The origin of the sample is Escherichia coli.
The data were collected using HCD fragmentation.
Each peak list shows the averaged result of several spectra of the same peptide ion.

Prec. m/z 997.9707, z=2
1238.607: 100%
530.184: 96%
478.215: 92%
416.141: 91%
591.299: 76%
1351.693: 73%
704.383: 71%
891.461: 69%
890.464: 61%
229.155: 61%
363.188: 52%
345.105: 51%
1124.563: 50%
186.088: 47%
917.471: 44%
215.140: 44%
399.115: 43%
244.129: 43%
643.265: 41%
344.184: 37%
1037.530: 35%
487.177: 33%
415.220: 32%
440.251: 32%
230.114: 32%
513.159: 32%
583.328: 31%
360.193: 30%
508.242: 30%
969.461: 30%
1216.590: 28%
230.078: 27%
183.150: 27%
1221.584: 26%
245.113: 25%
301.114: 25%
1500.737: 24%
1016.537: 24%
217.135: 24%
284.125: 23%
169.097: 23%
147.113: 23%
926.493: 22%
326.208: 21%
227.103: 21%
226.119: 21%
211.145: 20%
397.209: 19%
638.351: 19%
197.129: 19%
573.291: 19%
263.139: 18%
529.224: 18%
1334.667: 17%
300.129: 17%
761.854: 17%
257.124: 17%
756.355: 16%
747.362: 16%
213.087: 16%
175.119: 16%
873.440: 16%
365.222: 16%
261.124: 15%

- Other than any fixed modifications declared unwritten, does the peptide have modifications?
  Yes. To be listed: carboxylation on D4.

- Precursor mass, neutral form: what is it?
  1993.927 Da, which is the difference m/z − 1.00728 multiplied by 2.

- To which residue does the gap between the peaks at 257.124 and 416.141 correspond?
  The difference is 159.017, which corresponds to aspartate (D) with carboxylation, residue mass 159.017.

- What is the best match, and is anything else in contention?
  AAND[Carboxy]DLLNSFWLLDSEK
Confidence: very strong

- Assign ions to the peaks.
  {"y1": 147.113, "y3": 363.188, "y4": 478.215, "y5": 591.299, "y6": 704.383, "y7": 890.464, "y8": 1037.530, "y9": 1124.563, "y10": 1238.607, "y11": 1351.693, "b3": 257.124, "b4": 416.141, "y5-H2O": 573.291, "y7-NH3": 873.440, "y10-NH3": 1221.584, "y11-NH3": 1334.667, "b4-NH3": 399.115, "b5-H2O": 513.159, "internal AN": 186.088, "internal AND[Carboxy]": 345.105, "y7 M+1": 891.461}

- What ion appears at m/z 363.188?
  The ion y3 gives the peak at m/z 363.188; it corresponds to the last 3 residues (SEK), charge 1+.

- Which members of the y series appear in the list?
  y1, y3, y4, y5, y6, y7, y8, y9, y10 and y11.

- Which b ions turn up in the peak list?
  b3 and b4.